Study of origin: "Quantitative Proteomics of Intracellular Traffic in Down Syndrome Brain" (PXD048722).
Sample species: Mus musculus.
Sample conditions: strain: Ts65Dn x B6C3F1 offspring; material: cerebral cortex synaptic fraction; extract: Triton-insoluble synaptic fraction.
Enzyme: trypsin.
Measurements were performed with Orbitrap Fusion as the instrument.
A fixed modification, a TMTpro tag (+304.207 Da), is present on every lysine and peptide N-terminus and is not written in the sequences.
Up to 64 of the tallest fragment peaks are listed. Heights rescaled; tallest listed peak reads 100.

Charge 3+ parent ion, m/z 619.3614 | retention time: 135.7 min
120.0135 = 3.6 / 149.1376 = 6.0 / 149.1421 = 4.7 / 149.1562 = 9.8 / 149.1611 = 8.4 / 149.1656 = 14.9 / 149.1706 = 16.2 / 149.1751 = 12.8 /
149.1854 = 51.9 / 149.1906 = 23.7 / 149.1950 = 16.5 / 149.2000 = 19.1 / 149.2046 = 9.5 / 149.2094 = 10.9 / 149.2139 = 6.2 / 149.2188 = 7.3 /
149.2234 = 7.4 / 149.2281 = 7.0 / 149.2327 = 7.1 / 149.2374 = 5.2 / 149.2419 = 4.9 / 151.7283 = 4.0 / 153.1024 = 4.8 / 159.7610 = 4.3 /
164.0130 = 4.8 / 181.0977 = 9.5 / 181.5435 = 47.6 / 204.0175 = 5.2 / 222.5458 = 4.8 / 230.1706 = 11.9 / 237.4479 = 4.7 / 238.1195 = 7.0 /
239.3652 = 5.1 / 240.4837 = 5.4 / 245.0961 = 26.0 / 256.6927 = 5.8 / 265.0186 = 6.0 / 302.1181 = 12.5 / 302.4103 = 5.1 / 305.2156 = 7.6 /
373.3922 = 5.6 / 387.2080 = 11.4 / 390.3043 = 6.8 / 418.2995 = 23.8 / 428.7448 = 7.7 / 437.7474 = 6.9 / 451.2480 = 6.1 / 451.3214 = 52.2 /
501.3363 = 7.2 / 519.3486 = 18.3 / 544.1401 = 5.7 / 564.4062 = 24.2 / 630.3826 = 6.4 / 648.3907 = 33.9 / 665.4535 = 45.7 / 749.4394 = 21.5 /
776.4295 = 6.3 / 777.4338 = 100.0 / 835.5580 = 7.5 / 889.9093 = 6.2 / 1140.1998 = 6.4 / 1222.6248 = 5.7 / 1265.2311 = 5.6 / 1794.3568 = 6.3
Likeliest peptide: ITEEPM(+15.99)GITLK 0.99
PTMs: oxidation on M6 | Molecular formula: C70[13C]14H144N14[15N]4O25S | Calculated mass: 1855.0622 Da | Matched intensity: 43% | Backbone bonds with an ion: 8 of 10 | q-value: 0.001 | Protein: 55 kDa erythrocyte membrane protein (Mpp1, P70290) | Location: 77-87 | Organism: Mus musculus | Measured neutral mass: 1855.062 Da | Order not fixed by the main ion series: P5-M6, G7-I8
Peak annotations: 777.4338 is b4, 451.3214 is y1, 665.4535 is y3, 648.3907 is b3, 564.4062 is y2, 418.2995 is b1, 749.4394 is a4, 519.3486 is b2, 302.1181 is internal-PM(+15.99)G, 305.2156 is tag ion, 835.5580 is y5, 501.3363 is b2-H2O, 390.3043 is a1, 630.3826 is b3-H2O